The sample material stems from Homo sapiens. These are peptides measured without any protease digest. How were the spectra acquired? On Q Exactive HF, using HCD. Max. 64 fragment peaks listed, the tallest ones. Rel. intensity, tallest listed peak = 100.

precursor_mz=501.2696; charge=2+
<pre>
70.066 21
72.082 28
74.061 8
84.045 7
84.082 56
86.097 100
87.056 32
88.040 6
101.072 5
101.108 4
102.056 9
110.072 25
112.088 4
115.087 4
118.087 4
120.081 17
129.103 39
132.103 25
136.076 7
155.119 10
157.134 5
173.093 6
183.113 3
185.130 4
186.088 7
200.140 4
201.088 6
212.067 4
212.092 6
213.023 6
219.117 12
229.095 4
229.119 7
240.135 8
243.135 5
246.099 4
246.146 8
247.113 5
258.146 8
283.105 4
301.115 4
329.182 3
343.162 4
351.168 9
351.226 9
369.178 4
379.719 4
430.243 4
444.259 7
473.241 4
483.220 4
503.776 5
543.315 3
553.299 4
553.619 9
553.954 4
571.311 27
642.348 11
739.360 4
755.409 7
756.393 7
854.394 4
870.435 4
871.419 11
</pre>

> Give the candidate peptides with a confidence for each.
KEELAANNL, probability 98%

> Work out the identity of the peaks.
Imm-E-H2O at 84.045; Imm-K-NH3 at 84.082; Imm-L/I at 86.097; Imm-N at 87.056; a1 at 101.108; Imm-E at 102.056; y1 at 132.103; y2-NH3 at 229.119; b2-H2O at 240.135; y2 at 246.146; b2 at 258.146; y3-NH3 at 343.162; b3-H2O at 369.178; a5 at 543.315; b5-H2O at 553.299; b5 at 571.311; b6 at 642.348; b7-NH3 at 739.360; b7 at 756.393; b8 at 870.435

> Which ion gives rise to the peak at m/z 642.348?
The peak at m/z 642.348 is b6: the first 6 residues (KEELAA), charge 1+.